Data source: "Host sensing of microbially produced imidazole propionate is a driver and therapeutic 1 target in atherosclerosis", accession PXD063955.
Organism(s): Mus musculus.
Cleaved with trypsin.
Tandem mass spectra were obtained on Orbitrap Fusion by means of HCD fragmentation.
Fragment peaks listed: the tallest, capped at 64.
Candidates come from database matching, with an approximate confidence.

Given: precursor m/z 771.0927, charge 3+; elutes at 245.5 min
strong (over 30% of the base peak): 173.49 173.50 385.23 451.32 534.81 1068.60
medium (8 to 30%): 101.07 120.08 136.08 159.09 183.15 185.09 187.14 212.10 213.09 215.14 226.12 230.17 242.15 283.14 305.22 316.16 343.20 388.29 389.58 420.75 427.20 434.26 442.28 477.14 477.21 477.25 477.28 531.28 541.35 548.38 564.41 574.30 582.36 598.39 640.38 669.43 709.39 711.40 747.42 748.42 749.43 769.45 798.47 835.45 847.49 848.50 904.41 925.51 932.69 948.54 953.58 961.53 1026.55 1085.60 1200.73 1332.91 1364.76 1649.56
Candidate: [TMTpro]-HVLDALDPNAYEAFK[TMTpro] (0.99)
Modifications: a TMTpro tag on the N-terminus and a TMTpro tag on K15
Precursor mass error: +2.5 ppm
Matched intensity: 39%
Cleavages seen: 11 of 14
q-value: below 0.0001
Source protein: DNA ligase 3 (Lig3, P97386)
Organism: Mus musculus
Fragment assignments:
451.32 y1 +K[TMTpro]
598.39 y2 +F
669.43 y3 +A
798.47 y4 +E
961.53 y5 +Y
442.28 b1 +[TMTpro]-H
541.35 b2 +V
769.45 b4 +LD
385.23 b4++
420.75 b5++ +A
953.58 b6 +L
1068.60 b7 +D
534.81 b7++
283.14 int PNA
120.08 Imm-F
136.08 Imm-Y
305.22 intact tag
Further peaks fit a co-eluting peptide: [TMTpro]-LDSSQLPLQTGLDVPATPR, 3+, precursor 771.43. Ions: b5 835.45, y9 925.51, b6 948.54, y13 1364.76